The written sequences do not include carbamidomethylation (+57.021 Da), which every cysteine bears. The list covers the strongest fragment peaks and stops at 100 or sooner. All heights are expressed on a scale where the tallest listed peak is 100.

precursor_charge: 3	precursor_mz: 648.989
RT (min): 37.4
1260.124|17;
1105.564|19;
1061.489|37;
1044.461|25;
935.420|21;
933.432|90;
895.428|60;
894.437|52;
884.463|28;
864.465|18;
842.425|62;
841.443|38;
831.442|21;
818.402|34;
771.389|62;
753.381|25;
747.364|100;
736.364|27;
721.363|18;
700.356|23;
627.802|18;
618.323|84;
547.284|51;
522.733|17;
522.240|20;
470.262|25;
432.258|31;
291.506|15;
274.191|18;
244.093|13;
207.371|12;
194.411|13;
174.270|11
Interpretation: VAEGITEALQDAEADSAVR
Conf.: 99%
Formula: C80H133N23O33 | Monoisotopic mass: 1943.9436 Da | Cleavages seen: 11 of 18 | Protein match: Carnitinyl-CoA dehydratase (caiD, A0A0D8FTJ5) | Protein's organism: Ferrimicrobium acidiphilum | Precursor neutral mass: 1943.945 Da | Order not shown by the fragments: V1-I5, T6-E7, S16-A17, V18-R19
Ion assignments:
244.093,QD internal
274.191,y2
432.258,y4
470.262,b5
522.240,y10-18^2+
522.733,y10-17^2+
547.284,y5
618.323,y6
700.356,b7
747.364,y7
753.381,b8-18
771.389,b8
818.402,y8
933.432,y9
1044.461,y10-17
1061.489,y10

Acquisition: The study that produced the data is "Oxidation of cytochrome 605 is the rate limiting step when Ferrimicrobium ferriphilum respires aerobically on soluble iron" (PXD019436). The sample is from Ferrimicrobium acidiphilum DSM 19497. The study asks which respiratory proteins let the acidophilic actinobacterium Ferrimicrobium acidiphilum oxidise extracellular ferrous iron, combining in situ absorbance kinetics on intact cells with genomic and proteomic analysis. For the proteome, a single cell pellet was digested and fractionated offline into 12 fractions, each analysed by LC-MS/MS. Cleavage enzyme: trypsin. Mass spectrometer: Orbitrap Fusion. Fragmentation method: HCD.